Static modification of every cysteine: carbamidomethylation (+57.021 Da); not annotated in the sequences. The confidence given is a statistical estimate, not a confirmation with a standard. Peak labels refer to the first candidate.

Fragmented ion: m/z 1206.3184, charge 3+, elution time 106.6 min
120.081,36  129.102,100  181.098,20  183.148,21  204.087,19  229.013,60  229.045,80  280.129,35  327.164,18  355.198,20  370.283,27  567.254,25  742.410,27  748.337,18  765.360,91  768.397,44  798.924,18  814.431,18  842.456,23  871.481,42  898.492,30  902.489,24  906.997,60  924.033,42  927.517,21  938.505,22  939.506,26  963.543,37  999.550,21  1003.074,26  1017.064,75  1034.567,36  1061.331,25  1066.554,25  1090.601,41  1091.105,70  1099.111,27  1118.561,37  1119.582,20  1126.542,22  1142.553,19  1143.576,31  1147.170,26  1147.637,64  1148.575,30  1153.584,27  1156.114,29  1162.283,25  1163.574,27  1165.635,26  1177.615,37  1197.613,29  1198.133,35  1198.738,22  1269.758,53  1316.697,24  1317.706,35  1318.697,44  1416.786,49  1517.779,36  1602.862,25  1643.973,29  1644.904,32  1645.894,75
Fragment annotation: y7 at 768.397 | y9 +AV at 938.505 | y10 +Q at 1066.554 | y11 +V at 1165.635 | b16²⁺ at 871.481 | b17²⁺ +A at 906.997 | b18²⁺ +I at 963.543 | b20²⁺ +AA at 1034.567 | y11-H2O at 1147.637 | y16-H2O at 1602.862 | b15-NH3²⁺ at 798.924 | b17-NH3²⁺ at 898.492 | b28-NH3²⁺ at 1416.786 | y9 13C at 939.506
Candidates:
  KSLEDALRQTASVTLQAIAAQNAAVQAVNAHSNIL 60%
Precursor neutral mass: 3615.933 Da

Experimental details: Sample origin: Homo sapiens. Recorded for this sample: material: frontal cortex; clinical group: Alzheimer's disease. The enzyme used for digestion was Lys-N. Recorded with HCD fragmentation (instrument: Orbitrap Eclipse).